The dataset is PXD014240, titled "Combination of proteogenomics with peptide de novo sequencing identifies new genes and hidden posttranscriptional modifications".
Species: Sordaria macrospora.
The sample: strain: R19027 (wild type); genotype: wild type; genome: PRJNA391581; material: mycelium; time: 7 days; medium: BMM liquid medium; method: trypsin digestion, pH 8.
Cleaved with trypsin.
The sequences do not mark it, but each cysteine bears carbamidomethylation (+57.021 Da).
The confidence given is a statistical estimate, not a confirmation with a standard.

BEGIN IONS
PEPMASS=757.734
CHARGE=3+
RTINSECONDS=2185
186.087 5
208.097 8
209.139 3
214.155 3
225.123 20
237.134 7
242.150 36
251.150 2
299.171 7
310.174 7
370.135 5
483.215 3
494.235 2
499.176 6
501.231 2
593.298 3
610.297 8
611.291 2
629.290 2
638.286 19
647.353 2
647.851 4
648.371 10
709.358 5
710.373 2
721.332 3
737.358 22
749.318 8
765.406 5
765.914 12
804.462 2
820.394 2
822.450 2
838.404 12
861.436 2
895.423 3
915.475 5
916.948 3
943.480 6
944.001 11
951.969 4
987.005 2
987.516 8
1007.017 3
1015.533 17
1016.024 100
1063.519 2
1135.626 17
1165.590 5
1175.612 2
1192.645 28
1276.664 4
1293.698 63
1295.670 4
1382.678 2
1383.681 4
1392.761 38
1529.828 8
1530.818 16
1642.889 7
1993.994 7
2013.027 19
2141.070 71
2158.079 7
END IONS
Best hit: IQGSGGEIHVTGPAYRPLQYK (confident)
PTMs: none
Bonds covered: 12 of 20
Protein: D-xylose 1-dehydrogenase (NADP(+), D-xylono-1,5-lactone-forming) (SMACR_02411, A0A8S8ZI70)
Residues: 279-299
Order not fixed by the main ion series: S4-E7, P13-Y15, P17-Q19, Y20-K21
Ion assignments: int(QG) 186.087 | int(HV-28) 209.139 | a2 214.155 | b2-17 225.123 | int(HV) 237.134 | b2 242.150 | int(IH) 251.150 | b3 299.171 | y2 310.174 | b6-17 483.215 | b7 629.290 | y11^2 647.353 | y5 648.371 | y13^2 765.406 | y6 804.462 | b9-18 861.436 | y18^2 987.005 | y19-17^2 1007.017 | y19^2 1015.533 | y9 1135.626 | y10-17 1175.612 | y10 1192.645 | y11-17 1276.664 | y11 1293.698 | y12 1392.761 | y13 1529.828 | y14 1642.889 | y19-17 2013.027 | y20-17 2141.070 | y20 2158.079